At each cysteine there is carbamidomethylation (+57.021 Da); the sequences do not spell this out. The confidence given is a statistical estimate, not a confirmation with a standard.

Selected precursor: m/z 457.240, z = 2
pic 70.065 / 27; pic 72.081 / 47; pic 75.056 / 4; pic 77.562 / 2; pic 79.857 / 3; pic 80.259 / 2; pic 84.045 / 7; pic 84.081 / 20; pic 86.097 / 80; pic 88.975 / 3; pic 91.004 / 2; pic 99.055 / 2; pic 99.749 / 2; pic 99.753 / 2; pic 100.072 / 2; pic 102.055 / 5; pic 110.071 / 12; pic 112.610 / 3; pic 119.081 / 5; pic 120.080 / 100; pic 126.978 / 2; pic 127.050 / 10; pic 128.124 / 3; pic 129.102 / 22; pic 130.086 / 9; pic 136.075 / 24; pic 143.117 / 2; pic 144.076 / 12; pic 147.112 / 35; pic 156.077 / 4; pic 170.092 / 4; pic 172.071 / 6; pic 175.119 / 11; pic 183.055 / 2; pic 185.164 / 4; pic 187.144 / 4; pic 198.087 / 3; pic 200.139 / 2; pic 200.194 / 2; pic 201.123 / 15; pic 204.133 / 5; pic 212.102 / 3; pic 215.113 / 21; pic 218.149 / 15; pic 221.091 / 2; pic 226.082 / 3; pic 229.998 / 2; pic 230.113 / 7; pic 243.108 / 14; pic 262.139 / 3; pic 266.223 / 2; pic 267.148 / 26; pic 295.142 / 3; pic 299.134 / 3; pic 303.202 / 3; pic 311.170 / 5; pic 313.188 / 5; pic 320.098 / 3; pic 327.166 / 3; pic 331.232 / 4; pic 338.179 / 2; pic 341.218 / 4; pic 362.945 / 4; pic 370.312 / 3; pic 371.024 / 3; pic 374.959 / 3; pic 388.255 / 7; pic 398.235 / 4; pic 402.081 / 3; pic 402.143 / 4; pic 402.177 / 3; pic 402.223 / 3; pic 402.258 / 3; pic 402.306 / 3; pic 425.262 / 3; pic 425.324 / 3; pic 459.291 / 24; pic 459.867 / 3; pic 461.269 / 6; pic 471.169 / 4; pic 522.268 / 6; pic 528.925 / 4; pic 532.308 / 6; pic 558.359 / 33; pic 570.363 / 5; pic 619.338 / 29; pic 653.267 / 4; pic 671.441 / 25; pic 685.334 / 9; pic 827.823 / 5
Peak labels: {"147.11": "y1 +K", "204.13": "y2 +G", "303.20": "y3 +V", "461.27": "y5 +AS", "532.31": "y6 +A", "619.34": "y7 +S", "295.14": "b2 +FF", "129.10": "y1-H2O", "130.09": "y1-NH3", "267.15": "a2", "212.10": "int SAA-H2O", "230.11": "int SAA", "72.08": "imm V", "84.08": "imm K-NH3", "120.08": "imm F"}
Best match: FFSAASVGK
Match probability: 99%
Mods: none
Calculated monoisotopic mass: 912.4705 Da
Explained intensity: 38%
Taxon: Schistosoma mansoni

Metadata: The biological material was derived from Schistosoma mansoni. Experimental condition: material: esophageal fragment of adult worm; time: adult, 45 days after mouse infection. Proteins were subjected to digestion with trypsin. Spectrometer: Q Exactive HF.